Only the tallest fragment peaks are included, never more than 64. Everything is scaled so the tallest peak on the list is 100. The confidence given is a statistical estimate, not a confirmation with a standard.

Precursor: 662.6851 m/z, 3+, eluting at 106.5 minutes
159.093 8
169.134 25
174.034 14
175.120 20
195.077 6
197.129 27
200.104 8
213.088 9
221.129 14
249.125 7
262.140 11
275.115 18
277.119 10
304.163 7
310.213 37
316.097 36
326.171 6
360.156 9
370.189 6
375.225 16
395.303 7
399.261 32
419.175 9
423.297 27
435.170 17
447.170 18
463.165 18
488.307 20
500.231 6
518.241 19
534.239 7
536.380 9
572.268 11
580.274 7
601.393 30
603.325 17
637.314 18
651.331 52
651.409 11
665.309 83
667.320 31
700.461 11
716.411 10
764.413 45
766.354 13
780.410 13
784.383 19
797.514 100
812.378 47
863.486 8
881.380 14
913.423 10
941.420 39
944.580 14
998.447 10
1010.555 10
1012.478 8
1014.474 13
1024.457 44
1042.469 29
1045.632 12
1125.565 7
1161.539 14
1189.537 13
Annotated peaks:
262.14 → y2
375.23 → y3
488.31 → y4
601.39 → y5
700.46 → y6
797.51 → y7
399.26 → y7^2
944.58 → y8
1045.63 → y9
518.24 → b4
665.31 → b5
812.38 → b6
941.42 → b7
1042.47 → b8
1189.54 → b9
500.23 → b4-H2O
1024.46 → b8-H2O
637.31 → a5
784.38 → a6
913.42 → a7
1014.47 → a8
1161.54 → a9
169.13 → internal PV-CO
197.13 → internal PV
221.13 → internal TF-CO
249.13 → internal TF
277.12 → internal FE
310.21 → internal PVL
423.30 → internal PVLL
536.38 → internal PVLLL
651.41 → internal PVLLLD
ID: RM(diox)PTFFETFPVLLLDK [0.85] / something else [0.15]
Formula: C94H144N20O25S
Monoisotopic mass: 1985.0332 Da
Explained intensity: 62%
Cleavages seen: 11 of 15
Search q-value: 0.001
From protein: Photosystem II CP47 reaction center protein (psbB, P37255)
Residues: 358-373
Observed mass: 1985.033 Da

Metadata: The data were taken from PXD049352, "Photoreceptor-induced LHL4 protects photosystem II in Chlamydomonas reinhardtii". Sampled organism(s): Chlamydomonas reinhardtii. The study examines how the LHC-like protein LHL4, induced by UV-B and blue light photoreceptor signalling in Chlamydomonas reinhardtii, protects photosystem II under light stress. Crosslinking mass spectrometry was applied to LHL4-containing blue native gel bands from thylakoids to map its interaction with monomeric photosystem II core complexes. For digestion, trypsin was used. MS/MS acquired on Orbitrap Exploris 480.